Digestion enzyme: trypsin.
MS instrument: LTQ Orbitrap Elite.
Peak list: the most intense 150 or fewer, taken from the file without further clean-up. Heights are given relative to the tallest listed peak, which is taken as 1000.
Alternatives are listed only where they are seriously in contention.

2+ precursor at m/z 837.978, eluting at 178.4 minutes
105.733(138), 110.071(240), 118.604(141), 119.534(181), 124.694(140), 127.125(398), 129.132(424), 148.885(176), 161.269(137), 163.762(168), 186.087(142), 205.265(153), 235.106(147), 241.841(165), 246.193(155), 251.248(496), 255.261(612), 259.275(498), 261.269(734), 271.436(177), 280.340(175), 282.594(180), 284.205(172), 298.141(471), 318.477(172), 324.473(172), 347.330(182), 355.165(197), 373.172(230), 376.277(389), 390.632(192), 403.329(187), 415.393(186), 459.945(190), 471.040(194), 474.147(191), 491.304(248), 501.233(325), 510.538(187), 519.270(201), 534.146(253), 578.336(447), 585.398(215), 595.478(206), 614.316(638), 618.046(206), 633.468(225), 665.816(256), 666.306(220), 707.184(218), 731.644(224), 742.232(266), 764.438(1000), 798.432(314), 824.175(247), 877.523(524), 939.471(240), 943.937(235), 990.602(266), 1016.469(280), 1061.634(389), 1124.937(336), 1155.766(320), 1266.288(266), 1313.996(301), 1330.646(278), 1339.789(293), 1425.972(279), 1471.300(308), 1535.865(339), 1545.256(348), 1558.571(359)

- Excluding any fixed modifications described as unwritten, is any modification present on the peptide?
  Yes, the peptide bears acetylation on the N-terminus and a TMT 6/10/11-plex tag on K14.

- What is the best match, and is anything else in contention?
  - [Acetyl]-ATTGQLALLSVSDK[TMT6plex] (0.99)

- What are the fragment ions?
  - reporter, 127.125
- reporter, 129.132
- b3-H2O, 298.141
- b4-H2O, 355.165
- b4, 373.172
- y1, 376.277
- y2, 491.304
- b5, 501.233
- y3, 578.336
- b6, 614.316
- y5, 764.438
- b8, 798.432
- y6, 877.523
- y7, 990.602
- y8, 1061.634

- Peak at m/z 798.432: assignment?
  Ion: b8. m/z: 798.432. Corresponds to the first 8 residues (ATTGQLAL), charge 1+.

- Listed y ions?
  y1, y2, y3, y5, y6, y7 and y8.